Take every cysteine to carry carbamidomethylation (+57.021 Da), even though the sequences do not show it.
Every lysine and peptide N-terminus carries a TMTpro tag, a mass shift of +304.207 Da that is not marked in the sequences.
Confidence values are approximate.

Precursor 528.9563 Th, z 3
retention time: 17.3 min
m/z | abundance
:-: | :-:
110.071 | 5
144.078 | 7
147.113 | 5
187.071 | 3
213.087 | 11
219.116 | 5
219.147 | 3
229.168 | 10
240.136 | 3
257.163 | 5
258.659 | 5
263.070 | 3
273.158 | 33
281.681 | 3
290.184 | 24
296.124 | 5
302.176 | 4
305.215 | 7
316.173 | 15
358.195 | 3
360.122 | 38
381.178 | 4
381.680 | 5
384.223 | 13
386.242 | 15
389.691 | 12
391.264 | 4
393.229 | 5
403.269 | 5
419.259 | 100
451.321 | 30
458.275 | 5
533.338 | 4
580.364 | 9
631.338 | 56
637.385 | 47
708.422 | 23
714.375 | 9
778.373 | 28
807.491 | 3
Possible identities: {"NPDM[Oxidation]VAGEK": 0.99}
Mods: oxidation on M4 | Formula: C55[13C]14H115N13[15N]4O22S | Explained intensity: 65% | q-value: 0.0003 | Stretches of unproven order: P2-D3
Fragment matches: {"187.071": "int(GE)", "213.087": "int(PD)", "263.070": "int(DM[Oxidation])", "281.681": "y2-H2O^2+", "305.215": "cleaved tag", "360.122": "int(PDM[Oxidation])", "391.264": "a1", "419.259": "b1", "451.321": "y1", "580.364": "y2", "631.338": "b3", "637.385": "y3", "708.422": "y4", "714.375": "b4-CH4SO", "778.373": "b4", "807.491": "y5"}

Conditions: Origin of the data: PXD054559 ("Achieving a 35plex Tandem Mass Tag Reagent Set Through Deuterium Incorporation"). The sample originates from Homo sapiens. Conditions of this sample: material: cells. Proteins were subjected to digestion with trypsin. Fragmentation was done with HCD.